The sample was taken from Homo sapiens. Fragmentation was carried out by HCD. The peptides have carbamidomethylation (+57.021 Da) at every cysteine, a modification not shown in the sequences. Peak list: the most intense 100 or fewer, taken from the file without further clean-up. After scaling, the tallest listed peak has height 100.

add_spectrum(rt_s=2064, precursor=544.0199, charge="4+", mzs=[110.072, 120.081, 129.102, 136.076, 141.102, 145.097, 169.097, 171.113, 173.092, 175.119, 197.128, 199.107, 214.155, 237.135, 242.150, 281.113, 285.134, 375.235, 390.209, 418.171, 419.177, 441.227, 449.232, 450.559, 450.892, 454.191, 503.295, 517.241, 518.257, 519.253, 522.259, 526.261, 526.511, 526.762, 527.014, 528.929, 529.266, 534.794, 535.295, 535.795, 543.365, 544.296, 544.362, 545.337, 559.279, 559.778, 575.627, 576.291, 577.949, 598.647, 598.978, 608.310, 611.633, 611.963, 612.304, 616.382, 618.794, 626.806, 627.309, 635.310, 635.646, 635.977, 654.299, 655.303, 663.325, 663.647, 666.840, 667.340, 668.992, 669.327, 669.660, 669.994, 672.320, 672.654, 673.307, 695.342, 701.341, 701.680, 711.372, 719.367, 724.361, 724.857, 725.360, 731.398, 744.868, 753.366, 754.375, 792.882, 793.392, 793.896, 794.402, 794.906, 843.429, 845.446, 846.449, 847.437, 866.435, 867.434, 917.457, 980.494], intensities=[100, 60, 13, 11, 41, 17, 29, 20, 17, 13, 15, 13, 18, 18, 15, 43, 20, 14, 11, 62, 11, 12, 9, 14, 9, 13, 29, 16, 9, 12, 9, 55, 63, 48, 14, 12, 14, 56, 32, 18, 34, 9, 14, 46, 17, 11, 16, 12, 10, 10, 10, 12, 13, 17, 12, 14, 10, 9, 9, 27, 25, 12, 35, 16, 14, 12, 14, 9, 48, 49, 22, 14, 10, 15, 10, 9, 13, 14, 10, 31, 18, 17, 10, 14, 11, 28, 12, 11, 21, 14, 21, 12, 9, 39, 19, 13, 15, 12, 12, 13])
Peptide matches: {"APTATFHDSKHNIVHVHFD": "99%"}
Formula: C98H141N29O28 | Calculated mass: 2172.0501 Da | Precursor error: +0.2 ppm | Bond coverage: 15 of 18 | From protein: WD repeat and FYVE domain-containing protein 2 (WDFY2, Q96P53) | Protein positions: 357-375 | Organism: Homo sapiens | Measured neutral mass: 2172.050 Da
Labelled peaks: 110.072 -> H immonium; 120.081 -> F immonium; 141.102 -> a2; 169.097 -> b2; 242.150 -> a3; 281.113 -> y2; 418.171 -> y3; 419.177 -> y3 isotope; 517.241 -> y4; 518.257 -> internal PTATF; 526.261 -> y18++++; 526.511 -> y18++++ isotope; 526.762 -> y18++++ 2nd isotope; 527.014 -> y18++++ 3rd isotope; 528.929 -> y13+++; 529.266 -> y13+++ isotope; 559.279 -> y9++; 559.778 -> y9++ isotope; 577.949 -> y14+++; 611.633 -> y15+++; 611.963 -> y15+++ isotope; 635.310 -> y16+++; 635.646 -> y16+++ isotope; 635.977 -> y16+++ 2nd isotope; 654.299 -> y5; 655.303 -> y5 isotope; 666.840 -> y11++; 667.340 -> y11++ isotope; 668.992 -> y17+++; 669.327 -> y17+++ isotope; 669.660 -> y17+++ 2nd isotope; 669.994 -> y17+++ 3rd isotope; 701.341 -> y18+++; 701.680 -> y18+++ isotope; 724.361 -> y12++; 724.857 -> y12++ isotope; 725.360 -> y12++ 2nd isotope; 753.366 -> y6; 754.375 -> y6 isotope; 792.882 -> y13++; 980.494 -> y8